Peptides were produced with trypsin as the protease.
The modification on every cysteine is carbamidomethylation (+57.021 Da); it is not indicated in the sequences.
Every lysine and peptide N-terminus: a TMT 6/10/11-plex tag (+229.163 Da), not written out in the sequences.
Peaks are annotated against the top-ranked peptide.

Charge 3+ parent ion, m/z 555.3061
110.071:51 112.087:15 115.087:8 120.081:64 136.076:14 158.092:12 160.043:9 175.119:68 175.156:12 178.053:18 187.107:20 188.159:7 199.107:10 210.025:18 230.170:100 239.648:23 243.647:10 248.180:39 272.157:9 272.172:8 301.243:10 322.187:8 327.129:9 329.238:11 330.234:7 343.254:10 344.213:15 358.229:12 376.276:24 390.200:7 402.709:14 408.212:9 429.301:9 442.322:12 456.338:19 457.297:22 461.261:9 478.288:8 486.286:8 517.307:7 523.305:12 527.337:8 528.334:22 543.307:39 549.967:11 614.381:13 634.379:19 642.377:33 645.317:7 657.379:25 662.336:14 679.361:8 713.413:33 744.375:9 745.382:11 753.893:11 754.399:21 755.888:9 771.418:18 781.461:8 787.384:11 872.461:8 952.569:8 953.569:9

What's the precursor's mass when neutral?
The neutral mass is 1662.896 Da, from (m/z − 1.00728) × 3.

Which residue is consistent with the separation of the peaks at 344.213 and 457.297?
Between the peaks lies a gap of 113.084, matching leucine or isoleucine (L/I), for which the residue mass is 113.084.

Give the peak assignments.
175.119,y1 +R
679.361,y5
344.213,b1 +N
457.297,b2 +L
528.334,b3 +A
657.379,b4 +E
771.418,b5 +N
872.461,b6 +T
158.092,y1-NH3
662.336,y5-NH3
754.399,b5-NH3
429.301,a2
112.087,Imm-R-NH3
136.076,Imm-Y
230.170,cleaved tag

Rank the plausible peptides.
  NLAENTLNAYRR [confident, 99%]
Another precursor seems to contribute: QQGVAFPNDFRR/3 at m/z 555.30, with y3 478.288, b2 486.286, b3 543.307, b4 642.377, b5 713.413